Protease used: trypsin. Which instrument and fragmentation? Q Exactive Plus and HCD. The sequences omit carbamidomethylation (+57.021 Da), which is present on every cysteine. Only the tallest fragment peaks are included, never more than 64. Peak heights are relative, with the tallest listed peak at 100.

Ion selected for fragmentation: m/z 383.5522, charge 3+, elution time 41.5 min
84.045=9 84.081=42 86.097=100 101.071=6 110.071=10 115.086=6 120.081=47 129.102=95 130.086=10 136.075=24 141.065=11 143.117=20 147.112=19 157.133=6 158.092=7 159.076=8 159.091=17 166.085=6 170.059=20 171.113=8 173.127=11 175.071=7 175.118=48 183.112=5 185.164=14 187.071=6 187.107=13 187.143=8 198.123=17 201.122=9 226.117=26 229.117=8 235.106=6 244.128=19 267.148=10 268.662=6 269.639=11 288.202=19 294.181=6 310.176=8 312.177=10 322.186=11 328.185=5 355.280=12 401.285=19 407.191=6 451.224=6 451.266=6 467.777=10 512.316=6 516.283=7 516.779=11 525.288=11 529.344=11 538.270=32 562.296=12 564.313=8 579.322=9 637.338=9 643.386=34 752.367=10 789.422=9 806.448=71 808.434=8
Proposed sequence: VN[Deamidated]KYNQLLR (0.99)
Chemical formula: C51H85N15O15
Error: -0.2 ppm
Cleavages seen: 8 of 8
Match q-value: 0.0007
Residues whose order the peaks leave open: none
Interpreted peaks:
175.118 → y1
288.202 → y2
401.285 → y3
529.344 → y4
643.386 → y5
806.448 → y6
467.777 → y7(2+)
525.288 → y8(2+)
158.092 → y1-17
512.316 → y4-17
789.422 → y6-17
516.779 → y8-17(2+)
187.107 → a2
407.191 → int(N[Deamidated]KY)
84.045 → imm(Q-17)
84.081 → imm(K-17)
86.097 → imm(L/I)
101.071 → imm(Q)
136.075 → imm(Y)